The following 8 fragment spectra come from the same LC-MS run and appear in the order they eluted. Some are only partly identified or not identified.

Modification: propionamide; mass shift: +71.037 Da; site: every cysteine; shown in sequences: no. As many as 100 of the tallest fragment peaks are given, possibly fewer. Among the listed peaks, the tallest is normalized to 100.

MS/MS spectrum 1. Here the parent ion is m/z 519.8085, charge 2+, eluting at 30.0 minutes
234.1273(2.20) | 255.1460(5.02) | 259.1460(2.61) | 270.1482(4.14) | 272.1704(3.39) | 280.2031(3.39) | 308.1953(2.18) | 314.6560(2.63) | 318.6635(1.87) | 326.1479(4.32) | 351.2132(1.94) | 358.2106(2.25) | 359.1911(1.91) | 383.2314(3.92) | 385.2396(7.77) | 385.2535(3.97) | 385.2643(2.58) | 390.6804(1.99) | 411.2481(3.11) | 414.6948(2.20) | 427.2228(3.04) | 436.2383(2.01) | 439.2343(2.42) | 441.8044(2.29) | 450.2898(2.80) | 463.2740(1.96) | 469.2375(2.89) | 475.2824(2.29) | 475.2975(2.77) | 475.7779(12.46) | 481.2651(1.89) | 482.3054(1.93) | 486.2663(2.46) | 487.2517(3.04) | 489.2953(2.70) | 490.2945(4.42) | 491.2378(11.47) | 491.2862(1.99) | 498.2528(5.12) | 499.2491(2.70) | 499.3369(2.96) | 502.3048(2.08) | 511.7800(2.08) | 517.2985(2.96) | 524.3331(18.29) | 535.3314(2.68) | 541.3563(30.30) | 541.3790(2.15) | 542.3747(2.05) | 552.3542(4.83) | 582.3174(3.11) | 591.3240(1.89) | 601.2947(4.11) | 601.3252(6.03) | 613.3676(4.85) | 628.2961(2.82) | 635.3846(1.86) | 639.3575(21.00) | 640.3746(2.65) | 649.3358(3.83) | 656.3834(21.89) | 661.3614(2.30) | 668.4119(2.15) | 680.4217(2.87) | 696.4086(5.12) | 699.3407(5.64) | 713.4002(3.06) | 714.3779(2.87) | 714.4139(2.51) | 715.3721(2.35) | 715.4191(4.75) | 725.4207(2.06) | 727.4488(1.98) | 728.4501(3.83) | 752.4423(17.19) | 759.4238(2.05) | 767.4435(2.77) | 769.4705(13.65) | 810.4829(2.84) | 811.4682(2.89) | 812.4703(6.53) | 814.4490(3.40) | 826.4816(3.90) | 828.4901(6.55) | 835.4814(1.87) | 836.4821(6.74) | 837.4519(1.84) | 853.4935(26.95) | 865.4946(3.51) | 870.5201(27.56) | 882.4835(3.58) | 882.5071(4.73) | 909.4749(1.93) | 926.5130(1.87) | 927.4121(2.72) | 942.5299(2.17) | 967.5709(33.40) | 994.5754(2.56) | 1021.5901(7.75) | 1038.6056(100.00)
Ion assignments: y2 +PR 272.1704 | y4 +IR 541.3563 | y5 +D 656.3834 | y6 +I 769.4705 | y6++ 385.2396 | y7 +T 870.5201 | y8 +P 967.5709 | b3 +APT 270.1482 | b4 +I 383.2314 | b5 +D 498.2528 | b7 +IR 767.4435 | y2-NH3 255.1460 | y3-NH3 411.2481 | y4-NH3 524.3331 | y5-NH3 639.3575 | y6-NH3 752.4423 | y7-NH3 853.4935 | y8-H2O++ 475.2824 | y8-NH3++ 475.7779 | precursor 1038.6056 | internal PTID 427.2228 | internal PTIDIR 696.4086
Top hit: APTIDIRPR
Conf.: almost certain
Modifications: none | Calculated monoisotopic mass: 1037.5982 Da | Explained intensity: 60% | Taxon: Homo sapiens | Order taken from the database: I6-R7, P8-R9

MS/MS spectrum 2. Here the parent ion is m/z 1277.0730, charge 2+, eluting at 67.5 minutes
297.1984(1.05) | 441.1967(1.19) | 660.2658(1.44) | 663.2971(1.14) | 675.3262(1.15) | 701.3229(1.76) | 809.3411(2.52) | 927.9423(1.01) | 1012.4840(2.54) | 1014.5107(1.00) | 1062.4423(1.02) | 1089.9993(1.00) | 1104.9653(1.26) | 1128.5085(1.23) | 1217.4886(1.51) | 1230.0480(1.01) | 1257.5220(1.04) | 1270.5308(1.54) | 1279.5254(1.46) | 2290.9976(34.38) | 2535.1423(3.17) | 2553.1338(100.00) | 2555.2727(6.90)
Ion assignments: y9 1012.4840 | y23 2290.9976 | b8 809.3411 | b13 1270.5308 | precursor 2553.1338
Top hit: YVPGSASM[+15.9949]GTTMAGVDPFTGNSAYR
Conf.: about even
Lower-ranked matches: YVPGSASMGTTM[+15.9949]AGVDPFTGNSAYR (less likely)
The peaks do not settle the modification site.

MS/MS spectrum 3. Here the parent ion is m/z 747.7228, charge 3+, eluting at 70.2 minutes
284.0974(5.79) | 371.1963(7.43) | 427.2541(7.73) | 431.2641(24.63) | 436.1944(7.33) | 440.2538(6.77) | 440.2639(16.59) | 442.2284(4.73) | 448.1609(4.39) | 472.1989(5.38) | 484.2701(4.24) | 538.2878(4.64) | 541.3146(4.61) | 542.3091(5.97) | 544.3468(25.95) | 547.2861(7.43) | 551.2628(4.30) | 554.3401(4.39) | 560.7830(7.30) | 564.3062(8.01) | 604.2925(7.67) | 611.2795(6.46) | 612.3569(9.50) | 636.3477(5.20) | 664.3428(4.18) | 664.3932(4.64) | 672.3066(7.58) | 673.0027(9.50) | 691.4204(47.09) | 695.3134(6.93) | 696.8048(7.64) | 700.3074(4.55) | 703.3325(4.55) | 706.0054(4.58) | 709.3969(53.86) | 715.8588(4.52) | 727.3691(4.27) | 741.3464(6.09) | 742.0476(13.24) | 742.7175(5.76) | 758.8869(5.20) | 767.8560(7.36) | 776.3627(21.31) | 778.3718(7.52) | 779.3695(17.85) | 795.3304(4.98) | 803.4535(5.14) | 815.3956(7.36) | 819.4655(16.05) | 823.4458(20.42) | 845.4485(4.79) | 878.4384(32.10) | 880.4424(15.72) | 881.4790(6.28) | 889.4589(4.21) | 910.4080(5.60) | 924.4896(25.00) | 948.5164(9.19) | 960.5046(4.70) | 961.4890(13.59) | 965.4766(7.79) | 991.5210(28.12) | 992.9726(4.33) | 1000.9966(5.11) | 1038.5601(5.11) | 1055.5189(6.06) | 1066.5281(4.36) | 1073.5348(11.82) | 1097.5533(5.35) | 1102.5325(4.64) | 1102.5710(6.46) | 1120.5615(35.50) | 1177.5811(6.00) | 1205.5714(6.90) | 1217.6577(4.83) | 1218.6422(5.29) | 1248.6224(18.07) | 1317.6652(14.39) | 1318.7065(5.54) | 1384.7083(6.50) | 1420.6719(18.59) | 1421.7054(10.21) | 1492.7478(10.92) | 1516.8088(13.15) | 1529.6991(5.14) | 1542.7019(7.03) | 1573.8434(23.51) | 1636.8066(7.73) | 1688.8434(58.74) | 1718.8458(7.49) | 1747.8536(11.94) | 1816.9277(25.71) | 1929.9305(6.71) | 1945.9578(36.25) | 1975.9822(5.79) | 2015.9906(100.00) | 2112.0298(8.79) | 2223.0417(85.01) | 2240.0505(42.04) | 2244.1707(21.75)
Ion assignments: y4 440.2639 | y5 +T 541.3146 | y6 +A 612.3569 | y7 +P 709.3969 | y8 +N 823.4458 | y9 +T 924.4896 | b7 776.3627 | b10 +PLS 1073.5348 | b12 +ML 1317.6652 | b15++ +TNP 815.3956 | b10-H2O 1055.5189 | precursor-NH3+++ 742.0476
Top hit: KSDCTGLPLSMLTNPATPPAR
Conf.: highly likely
Modifications: only the fixed ones | Calculated monoisotopic mass: 2240.1293 Da | Explained intensity: 15% | Taxon: Homo sapiens | Order taken from the database: K1-L7, P8-S10, M11-L12, P18-R21

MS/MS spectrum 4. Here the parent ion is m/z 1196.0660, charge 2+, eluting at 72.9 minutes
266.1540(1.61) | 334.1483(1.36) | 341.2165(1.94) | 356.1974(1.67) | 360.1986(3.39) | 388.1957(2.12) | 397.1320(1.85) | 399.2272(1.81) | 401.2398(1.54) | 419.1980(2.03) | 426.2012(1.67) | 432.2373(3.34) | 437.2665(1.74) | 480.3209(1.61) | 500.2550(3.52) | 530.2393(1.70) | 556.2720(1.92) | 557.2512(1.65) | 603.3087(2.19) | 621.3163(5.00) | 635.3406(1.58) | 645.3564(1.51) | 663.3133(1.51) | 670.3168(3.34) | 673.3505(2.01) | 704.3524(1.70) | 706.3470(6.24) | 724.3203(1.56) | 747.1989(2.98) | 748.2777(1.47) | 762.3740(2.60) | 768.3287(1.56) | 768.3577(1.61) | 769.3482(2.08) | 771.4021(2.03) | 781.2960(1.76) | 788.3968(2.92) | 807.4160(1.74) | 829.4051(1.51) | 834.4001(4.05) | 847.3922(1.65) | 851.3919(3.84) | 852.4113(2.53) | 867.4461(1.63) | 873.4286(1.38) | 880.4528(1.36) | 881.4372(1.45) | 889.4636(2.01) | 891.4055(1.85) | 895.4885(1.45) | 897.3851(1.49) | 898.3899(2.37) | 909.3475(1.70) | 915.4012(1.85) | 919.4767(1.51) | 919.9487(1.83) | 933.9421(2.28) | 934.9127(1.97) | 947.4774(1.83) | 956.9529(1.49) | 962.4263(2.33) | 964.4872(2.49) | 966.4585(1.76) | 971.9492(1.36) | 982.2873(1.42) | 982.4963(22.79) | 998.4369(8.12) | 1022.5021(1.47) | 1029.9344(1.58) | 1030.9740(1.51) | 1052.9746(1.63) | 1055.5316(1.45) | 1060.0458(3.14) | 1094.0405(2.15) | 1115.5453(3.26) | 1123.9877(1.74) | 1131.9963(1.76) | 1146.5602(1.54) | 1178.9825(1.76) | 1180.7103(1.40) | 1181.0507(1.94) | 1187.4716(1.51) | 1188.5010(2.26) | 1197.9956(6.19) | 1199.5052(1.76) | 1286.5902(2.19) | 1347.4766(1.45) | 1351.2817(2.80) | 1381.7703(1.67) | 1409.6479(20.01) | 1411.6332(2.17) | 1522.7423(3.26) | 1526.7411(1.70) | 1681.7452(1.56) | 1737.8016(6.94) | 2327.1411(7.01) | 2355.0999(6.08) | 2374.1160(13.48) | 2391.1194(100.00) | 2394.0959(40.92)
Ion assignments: y5 621.3163 | y6 +M[+15.9949] 768.3577 | y7 +E 897.3851 | y8 +T 998.4369 | y12 1409.6479 | y13 +L 1522.7423 | y20++ 1146.5602 | b3 +VLM[+15.9949] 360.1986 | b7 706.3470 | b9 +YL 982.4963 | y6-CH4SO 704.3524 | y14-H2O++ 834.4001 | y17-H2O++ 971.9492 | b5-H2O 500.2550 | b8-H2O 851.3919 | b9-H2O 964.4872 | internal LM[+15.9949]AS 419.1980
Top hit: VLM[+15.9949]ASTSYLPSQVTEM[+15.9949]FNQGR
Conf.: highly likely
Modifications: oxidation on M3 and oxidation on M16 | Calculated monoisotopic mass: 2390.1246 Da | Explained intensity: 22% | Taxon: Homo sapiens | Order taken from the database: L2-M3, A4-S7, P10-V13, F17-R21

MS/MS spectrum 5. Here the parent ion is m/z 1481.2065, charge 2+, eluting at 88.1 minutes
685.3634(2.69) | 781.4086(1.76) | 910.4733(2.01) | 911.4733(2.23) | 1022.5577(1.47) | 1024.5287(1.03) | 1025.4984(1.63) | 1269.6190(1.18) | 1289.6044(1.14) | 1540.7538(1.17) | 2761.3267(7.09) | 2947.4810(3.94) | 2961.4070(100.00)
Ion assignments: y7 685.3634 | y9 +PQ 910.4733 | y10 +D 1025.4984 | y12 +YT 1289.6044 | y25 2761.3267 | b7 781.4086 | b9 +QL 1022.5577 | b14-NH3 1540.7538 | precursor 2961.4070 | y9 M+1 911.4733
Top hit: AEPQELLQLDGYTVDYTDPQPGLEGGR
Conf.: highly likely
Modifications: none | Calculated monoisotopic mass: 2960.4040 Da | Explained intensity: 95% | Taxon: Homo sapiens | Order taken from the database: A1-E2, P3-L7, Q8-L9, D10-D15, Y16-T17, P19-Q20, P21-R27

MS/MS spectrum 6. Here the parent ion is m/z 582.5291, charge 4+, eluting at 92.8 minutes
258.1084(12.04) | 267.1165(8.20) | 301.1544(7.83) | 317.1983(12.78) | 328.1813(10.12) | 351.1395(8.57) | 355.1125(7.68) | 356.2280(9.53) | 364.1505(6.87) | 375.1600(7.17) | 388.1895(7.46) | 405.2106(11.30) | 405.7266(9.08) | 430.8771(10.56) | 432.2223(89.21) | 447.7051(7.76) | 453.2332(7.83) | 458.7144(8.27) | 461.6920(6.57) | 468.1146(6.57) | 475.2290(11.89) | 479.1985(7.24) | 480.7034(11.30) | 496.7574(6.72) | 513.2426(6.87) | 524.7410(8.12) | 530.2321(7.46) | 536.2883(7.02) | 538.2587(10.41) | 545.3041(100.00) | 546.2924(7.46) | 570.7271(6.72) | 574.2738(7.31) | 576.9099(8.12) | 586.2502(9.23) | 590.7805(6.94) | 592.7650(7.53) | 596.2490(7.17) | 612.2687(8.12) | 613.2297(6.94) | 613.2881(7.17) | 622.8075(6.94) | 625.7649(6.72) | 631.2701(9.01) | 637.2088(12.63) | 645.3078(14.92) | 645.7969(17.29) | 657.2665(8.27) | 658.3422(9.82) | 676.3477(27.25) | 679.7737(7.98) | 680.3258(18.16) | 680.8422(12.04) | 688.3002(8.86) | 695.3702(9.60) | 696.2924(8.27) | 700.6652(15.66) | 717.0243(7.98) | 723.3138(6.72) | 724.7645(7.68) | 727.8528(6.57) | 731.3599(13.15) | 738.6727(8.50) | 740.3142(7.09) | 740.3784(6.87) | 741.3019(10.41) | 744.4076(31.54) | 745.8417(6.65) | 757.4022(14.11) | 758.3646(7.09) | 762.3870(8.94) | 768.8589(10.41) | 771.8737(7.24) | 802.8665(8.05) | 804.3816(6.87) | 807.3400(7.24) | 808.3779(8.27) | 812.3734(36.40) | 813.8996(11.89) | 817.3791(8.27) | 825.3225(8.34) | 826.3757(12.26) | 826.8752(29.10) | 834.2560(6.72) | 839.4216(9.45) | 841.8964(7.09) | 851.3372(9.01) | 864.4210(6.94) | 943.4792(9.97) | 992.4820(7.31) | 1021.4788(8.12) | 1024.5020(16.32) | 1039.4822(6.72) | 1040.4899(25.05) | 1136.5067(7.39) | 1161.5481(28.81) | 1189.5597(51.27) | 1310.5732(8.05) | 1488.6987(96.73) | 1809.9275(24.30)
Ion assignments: y3 +AAR 317.1983 | y4 +D 432.2223 | y5 +L 545.3041 | y6 +M 676.3477 | y7 +Y 839.4216 | y9 +AE 1039.4822 | y19+++ 738.6727 | b6 741.3019 | b10 1189.5597 | b12++ +VA 680.3258 | b13 +E 1488.6987 | b14++ +Y 826.3757 | y6-H2O 658.3422 | y9-H2O 1021.4788 | b7-NH3 825.3225 | b8-NH3++ 461.6920 | b14-H2O++ 817.3791 | a10 1161.5481 | internal DAA 258.1084 | internal AEY 364.1505
Top hit: LDNCHSTPLHVAEYMLDAAR
Conf.: almost certain
Modifications: only the fixed ones | Calculated monoisotopic mass: 2326.0834 Da | Explained intensity: 40% | Taxon: Homo sapiens | Order taken from the database: D2-S6, T7-H10, A18-R20

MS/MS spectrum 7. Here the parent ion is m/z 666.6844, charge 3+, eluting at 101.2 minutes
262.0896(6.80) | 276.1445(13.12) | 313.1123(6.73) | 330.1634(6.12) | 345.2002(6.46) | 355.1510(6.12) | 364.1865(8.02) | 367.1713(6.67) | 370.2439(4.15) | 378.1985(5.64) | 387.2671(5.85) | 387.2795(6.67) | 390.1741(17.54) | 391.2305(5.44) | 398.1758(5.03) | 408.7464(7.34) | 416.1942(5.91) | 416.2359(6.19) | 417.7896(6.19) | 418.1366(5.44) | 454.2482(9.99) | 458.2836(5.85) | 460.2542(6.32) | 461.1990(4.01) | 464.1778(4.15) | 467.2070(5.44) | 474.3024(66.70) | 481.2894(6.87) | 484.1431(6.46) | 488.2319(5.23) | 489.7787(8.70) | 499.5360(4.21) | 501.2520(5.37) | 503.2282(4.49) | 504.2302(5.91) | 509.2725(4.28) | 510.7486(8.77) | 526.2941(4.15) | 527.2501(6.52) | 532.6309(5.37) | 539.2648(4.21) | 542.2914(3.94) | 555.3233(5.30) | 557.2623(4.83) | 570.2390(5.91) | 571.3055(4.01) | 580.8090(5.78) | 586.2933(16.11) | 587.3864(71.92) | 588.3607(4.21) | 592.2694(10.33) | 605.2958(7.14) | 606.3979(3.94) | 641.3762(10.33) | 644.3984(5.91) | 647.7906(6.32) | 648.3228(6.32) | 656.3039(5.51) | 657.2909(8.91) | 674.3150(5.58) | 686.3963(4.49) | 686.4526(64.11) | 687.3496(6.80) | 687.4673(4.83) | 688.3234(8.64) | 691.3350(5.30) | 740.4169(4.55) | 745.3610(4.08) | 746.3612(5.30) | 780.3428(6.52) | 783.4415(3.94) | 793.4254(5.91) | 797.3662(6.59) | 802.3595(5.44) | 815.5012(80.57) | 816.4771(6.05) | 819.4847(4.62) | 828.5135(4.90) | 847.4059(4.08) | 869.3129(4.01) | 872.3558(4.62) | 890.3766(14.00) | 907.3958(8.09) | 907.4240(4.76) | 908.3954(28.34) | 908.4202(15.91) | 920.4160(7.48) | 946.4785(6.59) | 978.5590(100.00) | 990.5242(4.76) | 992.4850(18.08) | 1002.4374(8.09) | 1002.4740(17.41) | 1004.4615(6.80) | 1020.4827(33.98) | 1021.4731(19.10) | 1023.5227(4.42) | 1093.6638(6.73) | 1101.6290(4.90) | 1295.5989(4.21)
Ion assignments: y3 +VIR 387.2671 | y4 +S 474.3024 | y5 +L 587.3864 | y6 +V 686.4526 | y7 +E 815.5012 | y8 +Y 978.5590 | y8++ 489.7787 | b5 605.2958 | b7 +CQ 907.3958 | b8 +I 1020.4827 | y3-NH3 370.2439 | b7-NH3 890.3766 | b8-H2O 1002.4740 | a8 992.4850 | internal LTD 330.1634 | internal CQI 416.1942 | internal DCQ 418.1366
Top hit: FQLTDCQIYEVLSVIR
Conf.: almost certain
Modifications: only the fixed ones | Calculated monoisotopic mass: 1997.0292 Da | Explained intensity: 48% | Taxon: Homo sapiens | Order taken from the database: F1-D5, C6-Q7, V14-R16

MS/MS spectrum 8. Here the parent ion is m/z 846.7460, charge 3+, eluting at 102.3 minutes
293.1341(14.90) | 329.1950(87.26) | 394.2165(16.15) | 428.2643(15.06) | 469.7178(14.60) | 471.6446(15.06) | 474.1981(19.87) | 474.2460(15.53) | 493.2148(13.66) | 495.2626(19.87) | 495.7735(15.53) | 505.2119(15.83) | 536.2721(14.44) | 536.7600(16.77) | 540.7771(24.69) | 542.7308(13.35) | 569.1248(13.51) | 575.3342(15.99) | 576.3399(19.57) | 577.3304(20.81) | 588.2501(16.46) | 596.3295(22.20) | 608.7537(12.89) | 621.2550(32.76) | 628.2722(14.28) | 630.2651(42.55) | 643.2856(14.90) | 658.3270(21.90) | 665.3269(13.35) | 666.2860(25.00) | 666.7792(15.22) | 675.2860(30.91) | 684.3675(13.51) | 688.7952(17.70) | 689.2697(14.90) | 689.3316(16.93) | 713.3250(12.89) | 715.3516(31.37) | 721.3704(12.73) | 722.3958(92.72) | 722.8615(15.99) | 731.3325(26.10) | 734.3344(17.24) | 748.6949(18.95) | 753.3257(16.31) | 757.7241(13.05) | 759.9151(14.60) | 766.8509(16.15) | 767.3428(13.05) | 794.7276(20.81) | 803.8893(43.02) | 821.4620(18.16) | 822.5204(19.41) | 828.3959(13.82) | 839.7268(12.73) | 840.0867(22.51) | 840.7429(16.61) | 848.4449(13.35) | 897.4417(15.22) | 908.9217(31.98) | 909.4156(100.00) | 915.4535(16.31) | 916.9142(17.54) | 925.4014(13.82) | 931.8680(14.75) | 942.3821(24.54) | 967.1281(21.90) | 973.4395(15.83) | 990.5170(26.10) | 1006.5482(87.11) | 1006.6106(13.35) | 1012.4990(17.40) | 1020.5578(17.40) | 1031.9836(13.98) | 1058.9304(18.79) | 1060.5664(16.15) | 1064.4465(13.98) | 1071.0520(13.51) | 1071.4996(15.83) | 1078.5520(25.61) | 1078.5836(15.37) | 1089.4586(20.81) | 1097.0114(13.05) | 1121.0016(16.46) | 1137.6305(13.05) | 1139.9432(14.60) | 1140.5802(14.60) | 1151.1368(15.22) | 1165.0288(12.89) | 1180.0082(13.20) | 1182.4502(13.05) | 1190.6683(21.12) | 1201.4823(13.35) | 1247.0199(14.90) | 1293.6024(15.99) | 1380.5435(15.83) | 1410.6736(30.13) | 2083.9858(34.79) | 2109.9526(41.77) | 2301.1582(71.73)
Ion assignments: y3 +PGR 329.1950 | y4 +V 428.2643 | y5 +F 575.3342 | y6 +F 722.3958 | y7 +V 821.4620 | y9 +GQ 1006.5482 | y11 +LA 1190.6683 | b5 621.2550 | b7 +FC 942.3821 | b8 +F 1089.4586 | b12++ 731.3325 | b13++ +A 766.8509 | b16++ +GQV 908.9217 | y9-NH3++ 495.2626 | y10-NH3 1060.5664 | b10-H2O++ 630.2651 | b11-NH3++ 666.2860 | b17-H2O++ 973.4395 | b19-NH3++ 1097.0114 | precursor-H2O+++ 840.7429 | internal VFF 394.2165
Top hit: DRYDAFCFTSALAGQVFFVPGR
Conf.: almost certain
Modifications: only the fixed ones | Calculated monoisotopic mass: 2537.2162 Da | Explained intensity: 30% | Taxon: Homo sapiens | Order taken from the database: D1-A5, F6-C7, T9-A11, G14-Q15, P20-R22

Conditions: Sample species: Homo sapiens. The sample was digested using trypsin. Which instrument? timsTOF Pro.